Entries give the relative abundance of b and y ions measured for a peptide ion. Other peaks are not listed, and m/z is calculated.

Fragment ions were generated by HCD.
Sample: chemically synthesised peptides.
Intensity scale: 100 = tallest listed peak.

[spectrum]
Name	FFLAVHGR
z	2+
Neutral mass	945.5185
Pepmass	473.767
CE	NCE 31
799.457: 15.2 [y7]
652.389: 100.0 [y6]
539.305: 80.3 [y5]
479.265: 3.6 [b4]
468.268: 33.3 [y4]
408.228: 10.4 [b3]
400.232: 9.9 [y7²⁺]
369.199: 26.4 [y3]
326.698: 18.6 [y6²⁺]
295.144: 47.6 [b2]
270.156: 10.1 [y5²⁺]
234.638: 5.5 [y4²⁺]
232.140: 9.4 [y2]
175.119: 19.3 [y1]

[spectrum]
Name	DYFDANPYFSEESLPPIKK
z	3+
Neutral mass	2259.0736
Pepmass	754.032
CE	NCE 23
1534.815: 1.8 [y13]
1437.762: 0.2 [y12]
1274.699: 1.3 [y11]
1127.631: 2.1 [y10]
1040.599: 0.7 [y9]
991.499: 100.0 [y17²⁺]
986.389: 0.2 [b8]
917.965: 51.1 [y16²⁺]
911.556: 1.0 [y8]
860.451: 22.4 [y15²⁺]
824.933: 17.8 [y14²⁺]
782.513: 1.0 [y7]
767.911: 24.3 [y13²⁺]
726.273: 1.4 [b6]
719.385: 1.0 [y12²⁺]
695.481: 0.7 [y6]
637.853: 0.7 [y11²⁺]
612.230: 2.5 [b5]
582.397: 9.1 [y5]
564.319: 0.4 [y10²⁺]
541.193: 3.5 [b4]
485.345: 0.6 [y4]
456.282: 0.2 [y8²⁺]
426.166: 5.3 [b3]
279.098: 33.4 [b2]
275.208: 1.5 [y2]
147.113: 0.8 [y1]

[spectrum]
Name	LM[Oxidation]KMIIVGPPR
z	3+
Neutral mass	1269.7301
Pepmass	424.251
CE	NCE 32
882.523: 2.5 [y8]
751.482: 2.7 [y7]
746.430: 5.6 [b6]
638.398: 9.7 [y6]
633.346: 17.6 [b5]
525.314: 71.7 [y5]
520.262: 15.4 [b4]
426.246: 100.0 [y4]
389.222: 6.9 [b3]
369.224: 20.8 [y3]
317.177: 1.9 [b5²⁺]
272.172: 12.9 [y2]
263.161: 1.8 [y5²⁺]
261.127: 7.1 [b2]
213.627: 1.8 [y4²⁺]
195.114: 0.5 [b3²⁺]
185.116: 7.2 [y3²⁺]
175.119: 10.1 [y1]

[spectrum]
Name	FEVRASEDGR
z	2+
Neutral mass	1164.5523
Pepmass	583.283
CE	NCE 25
991.448: 2.4 [b9]
934.427: 70.2 [b8]
819.400: 6.0 [b7]
690.357: 0.7 [b6]
634.279: 4.5 [y6]
563.242: 0.9 [y5]
532.288: 2.3 [b4]
476.210: 0.5 [y4]
445.228: 77.5 [y8²⁺]
395.694: 0.5 [y7²⁺]
376.187: 0.4 [b3]
347.167: 7.4 [y3]
277.118: 4.2 [b2]
232.140: 100.0 [y2]
175.119: 2.3 [y1]

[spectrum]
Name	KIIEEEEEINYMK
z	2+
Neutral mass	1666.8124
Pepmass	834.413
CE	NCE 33
1539.725: 21.9 [y12]
1521.714: 3.3 [b12]
1426.641: 100.0 [y11]
1390.674: 14.2 [b11]
1313.557: 66.8 [y10]
1227.610: 37.0 [b10]
1184.514: 47.7 [y9]
1113.567: 32.0 [b9]
1055.471: 35.7 [y8]
1000.483: 53.4 [b8]
926.429: 31.2 [y7]
871.441: 16.2 [b7]
797.386: 28.4 [y6]
742.398: 12.1 [b6]
695.840: 8.3 [b11²⁺]
668.344: 49.2 [y5]
614.309: 4.7 [b10²⁺]
613.356: 13.2 [b5]
555.260: 100.0 [y4]
500.745: 7.5 [b8²⁺]
484.313: 18.0 [b4]
441.217: 54.2 [y3]
355.270: 44.6 [b3]
278.153: 77.3 [y2]
242.186: 49.7 [b2]
147.113: 67.7 [y1]

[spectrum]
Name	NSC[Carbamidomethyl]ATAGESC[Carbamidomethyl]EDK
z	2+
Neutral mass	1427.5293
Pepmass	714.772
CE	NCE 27
1227.462: 29.8 [y11]
1067.431: 66.0 [y10]
996.394: 97.4 [y9]
895.346: 79.2 [y8]
824.309: 100.0 [y7]
767.288: 13.7 [y6]
638.245: 28.3 [y5]
614.234: 18.8 [y11²⁺]
605.235: 28.5 [b6]
551.213: 13.1 [y4]
534.198: 10.3 [b5]
433.150: 12.1 [b4]
362.113: 38.5 [b3]
202.082: 24.7 [b2]

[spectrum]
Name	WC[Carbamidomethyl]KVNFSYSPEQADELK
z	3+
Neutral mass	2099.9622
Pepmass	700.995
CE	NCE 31
1266.585: 3.8 [y11]
1179.553: 11.2 [y10]
1172.519: 3.3 [b9]
1085.487: 3.3 [b8]
1016.490: 32.3 [y9]
929.457: 100.0 [y8]
922.424: 9.1 [b7]
832.405: 16.6 [y7]
703.362: 21.6 [y6]
688.324: 4.4 [b5]
575.304: 14.8 [y5]
508.748: 13.3 [y9²⁺]
504.266: 4.3 [y4]
465.232: 56.0 [y8²⁺]
389.239: 7.8 [y3]
347.117: 12.0 [b2]
260.197: 10.9 [y2]
147.113: 11.4 [y1]